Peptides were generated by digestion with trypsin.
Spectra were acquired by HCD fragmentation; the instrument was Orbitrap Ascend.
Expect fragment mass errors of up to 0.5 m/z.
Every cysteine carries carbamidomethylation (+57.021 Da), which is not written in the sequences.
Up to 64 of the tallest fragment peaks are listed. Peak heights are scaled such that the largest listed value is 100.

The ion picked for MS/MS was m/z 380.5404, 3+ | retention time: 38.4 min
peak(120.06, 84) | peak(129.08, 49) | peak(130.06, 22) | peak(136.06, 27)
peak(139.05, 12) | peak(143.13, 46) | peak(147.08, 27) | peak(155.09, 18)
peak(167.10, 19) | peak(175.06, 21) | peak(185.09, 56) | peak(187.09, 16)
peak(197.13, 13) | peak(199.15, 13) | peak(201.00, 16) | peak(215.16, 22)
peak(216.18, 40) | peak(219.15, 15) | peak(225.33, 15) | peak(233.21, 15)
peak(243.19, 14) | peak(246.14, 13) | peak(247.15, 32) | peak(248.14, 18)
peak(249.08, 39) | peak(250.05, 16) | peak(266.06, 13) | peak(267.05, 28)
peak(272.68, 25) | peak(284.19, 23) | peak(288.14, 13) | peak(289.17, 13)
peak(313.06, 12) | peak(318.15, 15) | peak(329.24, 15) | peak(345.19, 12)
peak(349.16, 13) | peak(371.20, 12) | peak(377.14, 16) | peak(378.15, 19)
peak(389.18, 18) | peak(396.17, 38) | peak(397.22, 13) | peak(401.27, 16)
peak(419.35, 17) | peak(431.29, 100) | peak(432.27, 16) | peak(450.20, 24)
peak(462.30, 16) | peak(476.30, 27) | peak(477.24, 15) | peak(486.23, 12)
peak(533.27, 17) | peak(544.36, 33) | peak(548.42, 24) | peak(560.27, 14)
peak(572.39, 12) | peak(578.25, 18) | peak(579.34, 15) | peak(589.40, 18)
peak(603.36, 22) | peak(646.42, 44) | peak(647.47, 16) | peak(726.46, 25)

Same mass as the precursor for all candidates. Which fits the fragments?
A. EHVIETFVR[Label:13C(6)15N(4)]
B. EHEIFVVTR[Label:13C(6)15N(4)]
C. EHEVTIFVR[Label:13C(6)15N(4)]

C: EHEVTIFVR[Label:13C(6)15N(4)].

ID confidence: 0.99
Peaks accounted for:
* 431.29 = y3
* 120.06 = imm F
* 185.09 = y1
* 216.18 = y3++
* 249.08 = b2-H2O
* 396.17 = b3
* 544.36 = y4
* 267.05 = b2
* 272.68 = y4++
* 284.19 = y2
* 378.15 = b3-H2O
* 167.10 = y1-H2O
* 578.25 = b5-H2O
* 432.27 = y3 iso1
* 397.22 = b3 iso1